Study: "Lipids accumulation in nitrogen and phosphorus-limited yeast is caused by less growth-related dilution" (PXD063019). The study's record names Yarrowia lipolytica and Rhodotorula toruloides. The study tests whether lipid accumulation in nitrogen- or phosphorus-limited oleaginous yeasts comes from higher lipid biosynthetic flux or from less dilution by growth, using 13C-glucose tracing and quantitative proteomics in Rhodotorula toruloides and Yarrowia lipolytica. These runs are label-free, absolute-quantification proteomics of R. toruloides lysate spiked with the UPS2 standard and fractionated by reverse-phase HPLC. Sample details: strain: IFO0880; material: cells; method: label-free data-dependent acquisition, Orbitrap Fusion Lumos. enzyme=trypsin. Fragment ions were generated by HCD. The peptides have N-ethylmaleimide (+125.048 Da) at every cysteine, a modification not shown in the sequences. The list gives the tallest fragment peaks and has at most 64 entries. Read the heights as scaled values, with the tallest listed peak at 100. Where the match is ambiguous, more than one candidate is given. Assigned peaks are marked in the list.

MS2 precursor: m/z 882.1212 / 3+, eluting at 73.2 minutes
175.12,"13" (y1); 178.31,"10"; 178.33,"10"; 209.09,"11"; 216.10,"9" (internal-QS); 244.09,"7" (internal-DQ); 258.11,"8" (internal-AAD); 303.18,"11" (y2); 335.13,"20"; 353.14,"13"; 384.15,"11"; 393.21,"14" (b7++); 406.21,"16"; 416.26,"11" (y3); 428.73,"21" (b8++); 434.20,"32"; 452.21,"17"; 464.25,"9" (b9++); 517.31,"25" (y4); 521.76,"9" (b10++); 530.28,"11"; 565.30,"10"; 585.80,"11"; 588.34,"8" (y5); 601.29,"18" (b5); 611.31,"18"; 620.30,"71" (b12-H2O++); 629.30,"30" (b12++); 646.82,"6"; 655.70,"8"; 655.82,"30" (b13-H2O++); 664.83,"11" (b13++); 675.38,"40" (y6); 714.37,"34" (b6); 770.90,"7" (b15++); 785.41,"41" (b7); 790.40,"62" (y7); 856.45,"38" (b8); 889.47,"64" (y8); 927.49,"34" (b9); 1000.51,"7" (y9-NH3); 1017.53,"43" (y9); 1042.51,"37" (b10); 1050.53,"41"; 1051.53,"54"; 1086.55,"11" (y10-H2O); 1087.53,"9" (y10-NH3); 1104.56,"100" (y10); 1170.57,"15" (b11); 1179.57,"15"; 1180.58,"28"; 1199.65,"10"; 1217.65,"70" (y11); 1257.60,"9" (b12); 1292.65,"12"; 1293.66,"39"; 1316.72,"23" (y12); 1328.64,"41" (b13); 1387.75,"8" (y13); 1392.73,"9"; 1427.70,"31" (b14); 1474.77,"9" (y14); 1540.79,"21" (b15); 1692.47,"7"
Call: RSELDLAAADQSAVLSQVDSATLQR
How sure: 99%
PTMs: none
Error: -1.7 ppm
Share of listed intensity explained: 72%
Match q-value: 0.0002
Observed mass: 2643.342 Da